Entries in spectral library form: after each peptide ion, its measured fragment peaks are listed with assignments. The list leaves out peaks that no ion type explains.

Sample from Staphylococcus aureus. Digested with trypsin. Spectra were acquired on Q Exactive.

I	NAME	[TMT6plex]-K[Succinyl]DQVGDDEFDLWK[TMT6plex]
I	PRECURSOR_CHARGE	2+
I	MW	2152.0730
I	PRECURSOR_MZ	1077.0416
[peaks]
159.092,101 (W immonium)
230.170,1000 (tag ion)
376.275,745 (y1)
430.287,63 (a1)
458.281,261 (b1)
562.354,424 (y2)
573.308,643 (b2)
673.371,55 (a3)
675.439,642 (y3)
701.365,279 (b3)
772.441,138 (a4)
790.468,108 (y4)
800.434,214 (b4)
857.461,60 (b5)
937.535,81 (y5)
972.483,252 (b6)
1066.579,133 (y6)
1087.510,194 (b7)
1181.609,159 (y7)
1216.542,50 (b8)
1353.647,121 (y9)
1363.617,39 (b9)
1461.630,44 (b10-NH3)
1478.645,217 (b10)
1563.759,63 (y11-NH3)
1580.770,41 (y11)
1591.741,70 (b11)
Confidence: very likely, 90%

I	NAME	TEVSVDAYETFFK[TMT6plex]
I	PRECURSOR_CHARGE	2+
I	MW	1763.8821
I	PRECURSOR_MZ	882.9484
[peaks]
120.081,66 (F immonium)
136.076,114 (Y immonium)
159.113,84 (int. VS-CO)
169.097,32 (int. VS-H2O)
187.071,33 (int. DA)
187.108,194 (int. VS)
203.103,392 (a2)
213.087,72 (b2-H2O)
215.103,32 (int. VD)
229.118,32 (int. EV)
230.170,515 (tag ion)
231.098,1000 (b2)
293.113,46 (int. YE)
302.135,138 (int. SVD)
312.155,48 (b3-H2O)
330.166,158 (b3)
350.134,42 (int. DAY)
364.151,31 (int. AYE)
373.172,70 (int. SVDA)
376.276,563 (y1)
399.187,283 (b4-H2O)
401.203,67 (int. VSVD)
417.198,79 (b4)
523.344,603 (y2)
670.412,403 (y3)
771.460,557 (y4)
900.502,422 (y5)
1045.554,35 (y6-H2O)
1063.566,428 (y6)
1134.604,240 (y7)
1231.620,45 (y8-H2O)
1249.631,390 (y8)
1348.699,90 (y9)
1435.730,121 (y10)
Confidence: near certain, 99%